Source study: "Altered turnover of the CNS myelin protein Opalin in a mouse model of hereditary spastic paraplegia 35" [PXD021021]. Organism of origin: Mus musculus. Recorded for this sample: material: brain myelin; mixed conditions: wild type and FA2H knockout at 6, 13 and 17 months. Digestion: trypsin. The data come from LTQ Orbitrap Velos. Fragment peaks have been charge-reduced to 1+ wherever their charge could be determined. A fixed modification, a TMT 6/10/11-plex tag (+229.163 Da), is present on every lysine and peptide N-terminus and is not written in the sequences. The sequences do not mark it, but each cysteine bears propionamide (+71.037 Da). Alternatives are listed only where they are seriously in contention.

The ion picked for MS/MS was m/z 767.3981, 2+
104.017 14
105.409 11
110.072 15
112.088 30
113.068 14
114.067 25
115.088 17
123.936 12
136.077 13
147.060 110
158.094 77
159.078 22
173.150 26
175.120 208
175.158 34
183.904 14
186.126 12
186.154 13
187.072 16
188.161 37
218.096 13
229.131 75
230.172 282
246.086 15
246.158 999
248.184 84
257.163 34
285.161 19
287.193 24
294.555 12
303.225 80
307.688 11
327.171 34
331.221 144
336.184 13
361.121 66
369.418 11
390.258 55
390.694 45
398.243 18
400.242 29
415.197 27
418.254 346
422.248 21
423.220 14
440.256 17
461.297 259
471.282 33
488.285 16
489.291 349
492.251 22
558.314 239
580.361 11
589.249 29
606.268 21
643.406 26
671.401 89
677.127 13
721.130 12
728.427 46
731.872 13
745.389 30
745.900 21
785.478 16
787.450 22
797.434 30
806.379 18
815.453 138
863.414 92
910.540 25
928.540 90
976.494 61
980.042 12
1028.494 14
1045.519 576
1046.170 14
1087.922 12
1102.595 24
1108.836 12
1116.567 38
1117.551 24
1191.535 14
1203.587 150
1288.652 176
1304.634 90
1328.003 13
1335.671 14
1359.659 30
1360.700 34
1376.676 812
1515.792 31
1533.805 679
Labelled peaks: 175.12 = y1; 246.16 = y2; 606.27 = y5; 806.38 = y7; 863.41 = y8; 976.49 = y9; 1045.52 = y10; 1116.57 = y11; 1203.59 = y12; 331.22 = b1; 418.25 = b2; 489.29 = b3; 558.31 = b4; 671.40 = b5; 728.43 = b6; 815.45 = b7; 928.54 = b8; 1102.60 = b9; 1288.65 = b11; 158.09 = y1-NH3; 229.13 = y2-NH3; 415.20 = y4-NH3; 589.25 = y5-NH3; 1028.49 = y10-NH3; 400.24 = b2-H2O; 471.28 = b3-H2O; 797.43 = b7-H2O; 303.23 = a1; 390.26 = a2; 461.30 = a3; 643.41 = a5; 1533.81 = precursor; 159.08 = int SA; 187.07 = int AD; 327.17 = int S[-18.0106]IGS; 361.12 = int CAD; 112.09 = imm R-NH3; 230.17 = whole tag
Peptide call: TSAS[-18.0106]IGSLCADAR
Match confidence: 90%
Modifications: dehydration on S4 | Elemental formula: C60[13C]4H109N18[15N]O22S | Theoretical neutral mass: 1532.7820 Da | Bond coverage: 11 of 12 | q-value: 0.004 | Protein match: Myelin proteolipid protein (Plp1, P60202) | Position in protein: 193-205 | Protein's organism: Mus musculus | Neutral mass: 1532.782 Da | Residues whose order the peaks leave open: A10-D11